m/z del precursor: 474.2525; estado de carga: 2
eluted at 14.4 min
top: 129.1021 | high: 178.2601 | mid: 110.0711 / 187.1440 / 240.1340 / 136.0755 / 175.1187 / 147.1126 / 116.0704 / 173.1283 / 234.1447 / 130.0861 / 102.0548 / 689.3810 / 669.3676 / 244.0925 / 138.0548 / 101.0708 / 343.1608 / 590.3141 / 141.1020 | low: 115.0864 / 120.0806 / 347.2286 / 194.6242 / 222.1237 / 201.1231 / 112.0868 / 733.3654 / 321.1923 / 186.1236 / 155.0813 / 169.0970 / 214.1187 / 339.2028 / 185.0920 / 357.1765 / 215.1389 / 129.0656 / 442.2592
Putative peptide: TLDAKM[Oxidation]PR [90%]
Mods: oxidation on M6 | Calculated mass: 946.4906 Da | Mass error: -0.2 ppm | Matched intensity: 13% | Bond coverage: 2 of 7 | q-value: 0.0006 | Taxon: Homo sapiens | Precursor neutral mass: 946.490 Da | Order not shown by the fragments: T1-L2, D3-P7
Identified fragments: imm R-NH3 112.0868 | y1 175.1187 | a2 187.1440 | b2 215.1389 | y6-CH4SO 669.3676 | y6 733.3654

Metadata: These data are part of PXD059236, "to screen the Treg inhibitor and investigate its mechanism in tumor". Taxon: Homo sapiens. Conditions of this sample: strain: HEK293T expressing RUNX1-Clu-Myc; genotype: overexpression of RUNX1-Clu-Myc; treatment: MG132 then Lanatoside C; dose: MG132 5 µM; time: MG132 1 h, then Lanatoside C 6 h. Protein digestion was performed with trypsin. Instrument and fragmentation method: Orbitrap Fusion Lumos, HCD.